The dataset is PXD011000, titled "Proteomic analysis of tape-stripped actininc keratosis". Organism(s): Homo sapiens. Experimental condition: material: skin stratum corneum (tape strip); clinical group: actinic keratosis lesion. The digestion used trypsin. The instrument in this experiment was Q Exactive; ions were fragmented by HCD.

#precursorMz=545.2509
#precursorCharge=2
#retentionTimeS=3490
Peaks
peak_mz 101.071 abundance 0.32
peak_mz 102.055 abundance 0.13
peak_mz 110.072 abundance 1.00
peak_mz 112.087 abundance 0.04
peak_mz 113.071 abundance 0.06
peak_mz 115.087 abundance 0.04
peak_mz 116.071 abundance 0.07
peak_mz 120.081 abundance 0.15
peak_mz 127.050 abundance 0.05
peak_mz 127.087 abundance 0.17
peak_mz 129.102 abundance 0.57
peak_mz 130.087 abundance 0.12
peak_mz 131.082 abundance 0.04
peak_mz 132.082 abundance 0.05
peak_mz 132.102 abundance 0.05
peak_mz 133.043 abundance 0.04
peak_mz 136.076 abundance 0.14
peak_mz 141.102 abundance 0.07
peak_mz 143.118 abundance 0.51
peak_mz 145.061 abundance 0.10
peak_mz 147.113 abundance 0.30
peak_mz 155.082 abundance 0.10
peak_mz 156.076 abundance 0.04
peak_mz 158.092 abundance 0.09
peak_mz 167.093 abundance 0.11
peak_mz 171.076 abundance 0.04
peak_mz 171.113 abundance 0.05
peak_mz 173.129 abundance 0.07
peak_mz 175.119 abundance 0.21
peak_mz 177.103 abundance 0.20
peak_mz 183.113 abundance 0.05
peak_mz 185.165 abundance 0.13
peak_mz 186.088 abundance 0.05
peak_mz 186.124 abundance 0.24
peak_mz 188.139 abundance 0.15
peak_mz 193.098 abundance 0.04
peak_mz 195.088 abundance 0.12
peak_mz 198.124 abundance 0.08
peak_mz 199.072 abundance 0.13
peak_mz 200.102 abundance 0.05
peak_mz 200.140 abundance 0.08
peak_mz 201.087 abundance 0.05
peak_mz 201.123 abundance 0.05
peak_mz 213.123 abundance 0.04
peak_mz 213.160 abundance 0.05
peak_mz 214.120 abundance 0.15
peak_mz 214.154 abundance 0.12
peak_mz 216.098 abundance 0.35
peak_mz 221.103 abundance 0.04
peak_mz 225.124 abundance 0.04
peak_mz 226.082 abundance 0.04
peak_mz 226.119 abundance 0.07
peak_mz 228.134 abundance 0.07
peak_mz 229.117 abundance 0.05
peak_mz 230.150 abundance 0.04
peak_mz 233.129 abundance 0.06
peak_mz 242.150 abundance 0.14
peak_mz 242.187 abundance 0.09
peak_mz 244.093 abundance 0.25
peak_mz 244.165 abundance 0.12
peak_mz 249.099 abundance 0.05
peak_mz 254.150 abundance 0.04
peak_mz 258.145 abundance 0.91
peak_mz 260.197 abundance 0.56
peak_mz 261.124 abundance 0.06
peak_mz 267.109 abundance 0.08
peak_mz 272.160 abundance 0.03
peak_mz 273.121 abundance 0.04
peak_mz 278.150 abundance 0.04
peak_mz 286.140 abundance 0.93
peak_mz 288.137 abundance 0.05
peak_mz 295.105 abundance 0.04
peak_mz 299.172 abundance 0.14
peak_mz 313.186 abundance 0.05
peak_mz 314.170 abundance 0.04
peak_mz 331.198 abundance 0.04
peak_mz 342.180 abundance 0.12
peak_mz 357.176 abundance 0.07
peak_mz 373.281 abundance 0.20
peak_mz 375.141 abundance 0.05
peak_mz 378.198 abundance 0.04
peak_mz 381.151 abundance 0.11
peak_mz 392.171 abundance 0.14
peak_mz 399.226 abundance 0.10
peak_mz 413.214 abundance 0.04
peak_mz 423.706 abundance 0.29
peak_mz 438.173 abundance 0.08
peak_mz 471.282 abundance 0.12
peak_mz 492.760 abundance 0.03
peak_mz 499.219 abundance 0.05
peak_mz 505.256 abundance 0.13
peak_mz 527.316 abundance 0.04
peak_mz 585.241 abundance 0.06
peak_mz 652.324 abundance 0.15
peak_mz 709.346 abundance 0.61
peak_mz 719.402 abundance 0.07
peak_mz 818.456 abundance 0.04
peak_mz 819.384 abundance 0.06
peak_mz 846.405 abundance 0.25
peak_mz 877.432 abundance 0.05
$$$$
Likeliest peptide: (+57.02)-GEHGFIGC(+57.02)R
Confidence in the match: more likely than not, 65%
Other contenders: GE(+57.02)HGFIGC(+57.02)R (less likely, 5%)
Precursor neutral mass: 1088.487 Da
Identified fragments (top candidate): imm(H) at 110.072, y6 at 709.346, a2 at 216.098, y7^2 at 423.706, y7 at 846.405, b2 at 244.093, y1 at 175.119, imm(F) at 120.081, y5 at 652.324, y3 at 392.171, imm(E) at 102.055, y4 at 505.256, b3 at 381.151, y1-NH3 at 158.092, b4 at 438.173, b5 at 585.241, y3-NH3 at 375.141, imm(R-NH3) at 112.087, imm(C(cam)) at 133.043, b2-H2O at 226.082